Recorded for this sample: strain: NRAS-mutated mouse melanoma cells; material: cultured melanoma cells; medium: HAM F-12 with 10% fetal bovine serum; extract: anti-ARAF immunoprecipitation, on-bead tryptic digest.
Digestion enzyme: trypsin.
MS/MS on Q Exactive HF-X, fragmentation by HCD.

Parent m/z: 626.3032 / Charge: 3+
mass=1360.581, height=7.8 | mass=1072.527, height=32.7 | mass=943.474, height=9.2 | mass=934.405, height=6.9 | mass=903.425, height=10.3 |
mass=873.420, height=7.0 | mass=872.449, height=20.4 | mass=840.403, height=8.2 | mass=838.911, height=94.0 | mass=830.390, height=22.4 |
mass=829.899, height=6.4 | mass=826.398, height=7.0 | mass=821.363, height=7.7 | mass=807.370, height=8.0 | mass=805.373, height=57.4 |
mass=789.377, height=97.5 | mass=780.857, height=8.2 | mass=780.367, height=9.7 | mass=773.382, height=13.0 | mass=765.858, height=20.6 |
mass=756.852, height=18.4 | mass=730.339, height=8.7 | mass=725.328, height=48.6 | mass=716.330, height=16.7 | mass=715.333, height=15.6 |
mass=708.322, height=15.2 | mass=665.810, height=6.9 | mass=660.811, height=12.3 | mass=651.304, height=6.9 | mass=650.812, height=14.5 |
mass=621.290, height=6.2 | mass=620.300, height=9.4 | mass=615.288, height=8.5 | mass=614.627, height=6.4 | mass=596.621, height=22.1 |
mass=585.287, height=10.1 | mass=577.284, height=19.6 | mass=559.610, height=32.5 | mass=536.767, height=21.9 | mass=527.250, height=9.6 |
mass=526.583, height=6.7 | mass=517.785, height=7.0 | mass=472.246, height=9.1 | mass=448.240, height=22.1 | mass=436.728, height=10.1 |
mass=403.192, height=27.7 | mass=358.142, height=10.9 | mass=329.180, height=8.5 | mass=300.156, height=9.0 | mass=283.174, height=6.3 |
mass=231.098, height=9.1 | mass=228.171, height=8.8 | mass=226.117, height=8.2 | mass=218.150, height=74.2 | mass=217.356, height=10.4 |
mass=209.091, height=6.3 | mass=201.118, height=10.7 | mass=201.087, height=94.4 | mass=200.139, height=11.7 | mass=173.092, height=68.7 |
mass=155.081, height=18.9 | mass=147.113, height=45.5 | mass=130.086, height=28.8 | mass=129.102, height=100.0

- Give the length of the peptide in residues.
  It contains 16 residues.

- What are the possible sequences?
  AEVKERTEEPMETEAK [0.99]

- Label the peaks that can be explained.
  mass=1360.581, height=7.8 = n/a | mass=1072.527, height=32.7 = b9+ | mass=943.474, height=9.2 = b8+ | mass=934.405, height=6.9 = n/a | mass=903.425, height=10.3 = y15++ |
mass=873.420, height=7.0 = n/a | mass=872.449, height=20.4 = n/a | mass=840.403, height=8.2 = n/a | mass=838.911, height=94.0 = y14++ | mass=830.390, height=22.4 = b14++ |
mass=829.899, height=6.4 = y14-H2O++ | mass=826.398, height=7.0 = n/a | mass=821.363, height=7.7 = n/a | mass=807.370, height=8.0 = n/a | mass=805.373, height=57.4 = y7+ |
mass=789.377, height=97.5 = y13++ | mass=780.857, height=8.2 = y13-NH3++ | mass=780.367, height=9.7 = y13-H2O++ | mass=773.382, height=13.0 = n/a | mass=765.858, height=20.6 = b13++ |
mass=756.852, height=18.4 = b13-H2O++ | mass=730.339, height=8.7 = n/a | mass=725.328, height=48.6 = y12++ | mass=716.330, height=16.7 = y12-H2O++ | mass=715.333, height=15.6 = b12++ |
mass=708.322, height=15.2 = y6+ | mass=665.810, height=6.9 = n/a | mass=660.811, height=12.3 = y11++ | mass=651.304, height=6.9 = n/a | mass=650.812, height=14.5 = b11++ |
mass=621.290, height=6.2 = n/a | mass=620.300, height=9.4 = precursor-H2O+++ | mass=615.288, height=8.5 = n/a | mass=614.627, height=6.4 = n/a | mass=596.621, height=22.1 = n/a |
mass=585.287, height=10.1 = b10++ | mass=577.284, height=19.6 = y5+ | mass=559.610, height=32.5 = y14+++ | mass=536.767, height=21.9 = b9++ | mass=527.250, height=9.6 = n/a |
mass=526.583, height=6.7 = y13+++ | mass=517.785, height=7.0 = n/a | mass=472.246, height=9.1 = b8++ | mass=448.240, height=22.1 = y4+ | mass=436.728, height=10.1 = n/a |
mass=403.192, height=27.7 = y7++ | mass=358.142, height=10.9 = int(EPM) | mass=329.180, height=8.5 = y3-H2O+ | mass=300.156, height=9.0 = b3+ | mass=283.174, height=6.3 = n/a |
mass=231.098, height=9.1 = int(TE) | mass=228.171, height=8.8 = int(VK) | mass=226.117, height=8.2 = n/a | mass=218.150, height=74.2 = y2+ | mass=217.356, height=10.4 = n/a |
mass=209.091, height=6.3 = n/a | mass=201.118, height=10.7 = n/a | mass=201.087, height=94.4 = b2+ | mass=200.139, height=11.7 = y2-H2O+ | mass=173.092, height=68.7 = a2+ |
mass=155.081, height=18.9 = n/a | mass=147.113, height=45.5 = y1+ | mass=130.086, height=28.8 = y1-NH3+ | mass=129.102, height=100.0 = y1-H2O+